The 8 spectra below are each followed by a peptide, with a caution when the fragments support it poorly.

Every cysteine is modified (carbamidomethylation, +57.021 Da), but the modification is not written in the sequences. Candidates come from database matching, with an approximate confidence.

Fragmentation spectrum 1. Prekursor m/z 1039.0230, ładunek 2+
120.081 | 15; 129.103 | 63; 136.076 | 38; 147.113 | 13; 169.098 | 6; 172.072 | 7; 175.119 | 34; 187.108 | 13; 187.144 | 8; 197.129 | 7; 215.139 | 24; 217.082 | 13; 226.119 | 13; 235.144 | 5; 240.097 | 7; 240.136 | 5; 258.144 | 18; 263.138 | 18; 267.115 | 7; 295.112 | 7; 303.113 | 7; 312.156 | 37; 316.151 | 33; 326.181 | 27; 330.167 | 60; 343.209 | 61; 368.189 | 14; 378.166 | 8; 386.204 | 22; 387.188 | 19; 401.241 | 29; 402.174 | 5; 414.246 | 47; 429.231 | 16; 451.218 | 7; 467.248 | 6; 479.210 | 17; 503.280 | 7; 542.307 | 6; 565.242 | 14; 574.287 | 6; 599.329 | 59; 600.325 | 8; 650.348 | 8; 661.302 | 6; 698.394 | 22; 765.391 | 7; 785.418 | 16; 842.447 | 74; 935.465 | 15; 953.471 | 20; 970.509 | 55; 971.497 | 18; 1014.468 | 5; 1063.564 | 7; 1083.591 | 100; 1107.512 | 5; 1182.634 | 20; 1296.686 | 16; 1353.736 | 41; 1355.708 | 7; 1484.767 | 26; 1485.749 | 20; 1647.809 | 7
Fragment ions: y1 +R = 175.119 | y3 +PA = 343.209 | y4 +A = 414.246 | y5 +Q = 542.307 | y6 +G = 599.329 | y7 +V = 698.394 | y8 +S = 785.418 | y9 +G = 842.447 | y10 +Q = 970.509 | y11 +L = 1083.591 | y13 +NV = 1296.686 | y14 +G = 1353.736 | y15 +M = 1484.767 | y16 +Y = 1647.809 | b2 +IT = 215.139 | b3 +D = 330.167 | b4 +V = 429.231 | y3-NH3 = 326.181 | y10-NH3 = 953.471 | b2-H2O = 197.129 | b3-H2O = 312.156 | b5-H2O = 574.287 | a2 = 187.144 | a4 = 401.241 | internal AP = 169.098 | internal GN = 172.072 | internal SV = 187.108 | internal TD = 217.082 | internal VY-CO = 235.144 | internal APA = 240.136 | internal VY = 263.138 | internal YM-CO = 267.115 | internal YM = 295.112 | internal MGN = 303.113 | internal TDV = 316.151 | internal DVY = 378.166 | internal LQGS = 386.204 | internal TDVY = 479.210 | imm(Y) = 136.076
Proposed sequence: ITDVYMGNVLQGSVGQAPAR selected as M+1
Confidence in the match: 90%
Next best: none found
PTMs: none | Intensity explained: 75% | Backbone bonds with an ion: 16 of 19 | Observed mass: 2076.031 Da (M+1 peak)

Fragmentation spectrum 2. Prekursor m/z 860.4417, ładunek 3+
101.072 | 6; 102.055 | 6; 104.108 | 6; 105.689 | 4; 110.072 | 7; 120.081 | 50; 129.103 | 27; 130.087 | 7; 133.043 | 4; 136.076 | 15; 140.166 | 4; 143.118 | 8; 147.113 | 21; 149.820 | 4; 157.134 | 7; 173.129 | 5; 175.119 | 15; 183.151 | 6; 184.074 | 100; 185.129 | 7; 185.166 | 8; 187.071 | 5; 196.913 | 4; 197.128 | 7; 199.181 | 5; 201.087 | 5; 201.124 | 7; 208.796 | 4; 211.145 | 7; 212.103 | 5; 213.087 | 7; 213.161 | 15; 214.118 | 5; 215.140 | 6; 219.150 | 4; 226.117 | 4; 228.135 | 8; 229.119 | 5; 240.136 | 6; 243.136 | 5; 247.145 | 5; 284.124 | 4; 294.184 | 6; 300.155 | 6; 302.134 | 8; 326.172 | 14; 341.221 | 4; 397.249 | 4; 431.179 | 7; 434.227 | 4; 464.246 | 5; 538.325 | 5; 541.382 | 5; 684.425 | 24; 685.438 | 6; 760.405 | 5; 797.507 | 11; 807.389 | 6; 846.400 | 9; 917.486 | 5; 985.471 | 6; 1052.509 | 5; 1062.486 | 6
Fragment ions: no assignments
Proposed sequence: unassigned
Observed mass: 2578.303 Da

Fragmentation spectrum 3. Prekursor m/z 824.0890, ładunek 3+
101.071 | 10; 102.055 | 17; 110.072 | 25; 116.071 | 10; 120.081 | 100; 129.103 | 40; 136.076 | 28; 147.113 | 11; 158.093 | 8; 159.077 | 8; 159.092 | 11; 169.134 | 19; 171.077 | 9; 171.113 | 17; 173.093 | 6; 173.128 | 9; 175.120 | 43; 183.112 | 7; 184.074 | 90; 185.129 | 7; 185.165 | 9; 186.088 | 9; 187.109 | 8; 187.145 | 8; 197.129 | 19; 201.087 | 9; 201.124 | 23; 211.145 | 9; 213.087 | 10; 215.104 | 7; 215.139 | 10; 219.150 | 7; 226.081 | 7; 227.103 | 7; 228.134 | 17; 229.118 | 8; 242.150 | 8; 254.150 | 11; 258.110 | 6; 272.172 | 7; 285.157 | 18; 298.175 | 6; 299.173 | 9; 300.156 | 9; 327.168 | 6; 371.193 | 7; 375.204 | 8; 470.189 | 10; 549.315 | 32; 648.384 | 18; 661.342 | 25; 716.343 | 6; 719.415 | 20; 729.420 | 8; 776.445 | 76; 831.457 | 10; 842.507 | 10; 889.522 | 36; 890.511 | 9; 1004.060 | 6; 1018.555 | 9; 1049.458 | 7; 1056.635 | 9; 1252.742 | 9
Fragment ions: no assignments
Proposed sequence: unknown
Observed mass: 2469.245 Da

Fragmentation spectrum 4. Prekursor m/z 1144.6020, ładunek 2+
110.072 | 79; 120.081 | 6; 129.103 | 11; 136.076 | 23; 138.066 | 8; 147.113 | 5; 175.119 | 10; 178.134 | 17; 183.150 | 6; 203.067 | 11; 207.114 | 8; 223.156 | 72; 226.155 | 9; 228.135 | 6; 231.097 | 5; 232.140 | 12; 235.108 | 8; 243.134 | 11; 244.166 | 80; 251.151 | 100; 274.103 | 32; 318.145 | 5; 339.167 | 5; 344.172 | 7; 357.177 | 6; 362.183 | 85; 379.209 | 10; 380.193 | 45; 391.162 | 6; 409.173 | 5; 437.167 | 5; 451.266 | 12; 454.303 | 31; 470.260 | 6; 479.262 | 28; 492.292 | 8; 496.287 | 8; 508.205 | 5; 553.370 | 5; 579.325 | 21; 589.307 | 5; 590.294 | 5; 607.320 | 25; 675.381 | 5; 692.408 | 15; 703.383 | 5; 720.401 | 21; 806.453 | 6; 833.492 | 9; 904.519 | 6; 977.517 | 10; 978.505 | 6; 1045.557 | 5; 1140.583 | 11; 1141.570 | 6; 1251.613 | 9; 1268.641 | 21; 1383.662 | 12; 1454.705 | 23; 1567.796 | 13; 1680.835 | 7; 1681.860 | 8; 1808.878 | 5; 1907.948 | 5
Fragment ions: no assignments
Proposed sequence: no confident match
Observed mass: 2287.189 Da

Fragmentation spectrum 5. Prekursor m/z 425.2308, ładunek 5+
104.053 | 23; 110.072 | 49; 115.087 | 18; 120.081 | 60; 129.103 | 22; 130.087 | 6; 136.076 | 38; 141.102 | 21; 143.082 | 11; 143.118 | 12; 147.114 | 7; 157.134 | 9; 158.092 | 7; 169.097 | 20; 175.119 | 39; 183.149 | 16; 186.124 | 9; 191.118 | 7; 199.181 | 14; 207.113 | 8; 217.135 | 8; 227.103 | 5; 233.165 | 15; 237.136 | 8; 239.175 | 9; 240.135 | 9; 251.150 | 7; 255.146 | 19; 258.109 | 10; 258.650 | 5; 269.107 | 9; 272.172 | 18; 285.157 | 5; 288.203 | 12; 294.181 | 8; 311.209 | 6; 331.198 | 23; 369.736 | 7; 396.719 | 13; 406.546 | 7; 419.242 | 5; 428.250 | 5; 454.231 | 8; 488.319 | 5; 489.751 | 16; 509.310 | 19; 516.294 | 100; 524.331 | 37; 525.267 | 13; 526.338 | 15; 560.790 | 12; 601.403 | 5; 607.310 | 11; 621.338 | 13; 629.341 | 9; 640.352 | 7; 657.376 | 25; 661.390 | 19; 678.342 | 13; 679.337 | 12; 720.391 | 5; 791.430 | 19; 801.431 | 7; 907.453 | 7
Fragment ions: no assignments
Proposed sequence: unknown
Observed mass: 2121.118 Da

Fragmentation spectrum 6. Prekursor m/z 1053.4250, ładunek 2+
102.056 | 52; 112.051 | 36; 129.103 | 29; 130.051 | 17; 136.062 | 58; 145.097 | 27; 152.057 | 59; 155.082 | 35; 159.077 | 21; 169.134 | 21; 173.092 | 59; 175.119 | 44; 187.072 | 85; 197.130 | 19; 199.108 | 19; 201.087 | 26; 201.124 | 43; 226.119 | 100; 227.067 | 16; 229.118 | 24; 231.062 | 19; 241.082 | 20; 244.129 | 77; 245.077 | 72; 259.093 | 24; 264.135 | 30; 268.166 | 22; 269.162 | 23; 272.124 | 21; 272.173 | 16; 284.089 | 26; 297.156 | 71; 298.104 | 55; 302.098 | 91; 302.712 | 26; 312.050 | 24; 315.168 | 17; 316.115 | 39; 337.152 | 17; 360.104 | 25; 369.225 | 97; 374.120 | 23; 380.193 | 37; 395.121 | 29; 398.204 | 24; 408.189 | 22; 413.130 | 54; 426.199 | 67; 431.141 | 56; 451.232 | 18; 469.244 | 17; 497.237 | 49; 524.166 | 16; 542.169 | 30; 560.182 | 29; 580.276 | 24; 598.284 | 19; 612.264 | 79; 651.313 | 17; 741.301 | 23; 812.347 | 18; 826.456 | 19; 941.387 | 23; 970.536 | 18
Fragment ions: y1 +R = 175.119 | b2 +EE = 259.093 | b3 +D = 374.120 | b4 +G = 431.141 | b5 +E = 560.182 | b2-H2O = 241.082 | b4-H2O = 413.130 | b5-H2O = 542.169 | a1 = 102.056
Proposed sequence: EEDGESSDGLPGS[Phospho]S[Phospho]PAKKR
Confidence in the match: 20%
Next best: EEDGESS[Phospho]DGLPGSS[Phospho]PAKKR (20%); EEDGESS[Phospho]DGLPGS[Phospho]SPAKKR (10%); EEDGES[Phospho]S[Phospho]DGLPGSSPAKKR (5%); something else (45%)
Localization is not certain.
Observed mass: 2104.835 Da

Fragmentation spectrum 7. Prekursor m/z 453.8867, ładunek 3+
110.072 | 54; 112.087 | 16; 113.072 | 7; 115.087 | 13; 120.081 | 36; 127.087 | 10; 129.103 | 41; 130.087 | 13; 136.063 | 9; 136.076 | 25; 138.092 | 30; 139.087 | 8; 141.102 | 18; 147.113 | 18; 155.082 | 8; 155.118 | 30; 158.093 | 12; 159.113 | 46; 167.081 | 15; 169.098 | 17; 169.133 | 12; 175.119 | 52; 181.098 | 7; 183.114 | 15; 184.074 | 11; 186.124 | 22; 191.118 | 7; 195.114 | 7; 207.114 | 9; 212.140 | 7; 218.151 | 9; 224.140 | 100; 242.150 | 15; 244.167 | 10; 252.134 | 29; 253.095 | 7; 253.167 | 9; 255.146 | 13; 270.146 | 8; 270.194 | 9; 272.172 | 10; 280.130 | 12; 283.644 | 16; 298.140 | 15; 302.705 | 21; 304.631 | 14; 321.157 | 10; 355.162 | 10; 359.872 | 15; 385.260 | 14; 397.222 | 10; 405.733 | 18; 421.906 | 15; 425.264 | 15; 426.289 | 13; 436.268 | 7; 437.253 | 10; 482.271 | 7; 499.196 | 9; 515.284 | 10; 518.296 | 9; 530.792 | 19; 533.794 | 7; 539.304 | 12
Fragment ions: no assignments
Proposed sequence: none found
Observed mass: 1358.638 Da

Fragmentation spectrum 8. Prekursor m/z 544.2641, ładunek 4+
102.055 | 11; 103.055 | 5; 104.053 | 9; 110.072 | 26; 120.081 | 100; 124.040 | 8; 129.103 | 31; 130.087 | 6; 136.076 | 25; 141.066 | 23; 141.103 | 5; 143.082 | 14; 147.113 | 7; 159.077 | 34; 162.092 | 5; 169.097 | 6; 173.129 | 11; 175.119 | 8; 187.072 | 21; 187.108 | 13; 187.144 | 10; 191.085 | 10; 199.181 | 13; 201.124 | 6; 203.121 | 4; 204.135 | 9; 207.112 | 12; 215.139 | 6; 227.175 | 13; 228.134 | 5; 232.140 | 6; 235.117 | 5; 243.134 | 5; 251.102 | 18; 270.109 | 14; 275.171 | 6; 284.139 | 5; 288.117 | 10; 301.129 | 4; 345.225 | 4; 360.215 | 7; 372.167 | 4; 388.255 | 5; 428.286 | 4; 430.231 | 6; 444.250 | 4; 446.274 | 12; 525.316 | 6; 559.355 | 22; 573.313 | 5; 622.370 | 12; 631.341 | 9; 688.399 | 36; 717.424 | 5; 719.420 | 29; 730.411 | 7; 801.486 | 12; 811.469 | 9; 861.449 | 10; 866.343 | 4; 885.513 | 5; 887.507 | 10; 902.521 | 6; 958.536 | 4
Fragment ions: no assignments
Proposed sequence: unknown
Observed mass: 2173.027 Da

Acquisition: The specimen is from Neurospora crassa. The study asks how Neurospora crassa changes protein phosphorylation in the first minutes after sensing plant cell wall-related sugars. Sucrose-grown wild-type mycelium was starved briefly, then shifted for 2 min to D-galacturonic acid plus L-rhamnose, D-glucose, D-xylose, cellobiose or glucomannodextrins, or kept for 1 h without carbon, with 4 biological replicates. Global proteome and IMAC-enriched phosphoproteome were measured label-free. The digestion used trypsin. The measurements were made on Q Exactive.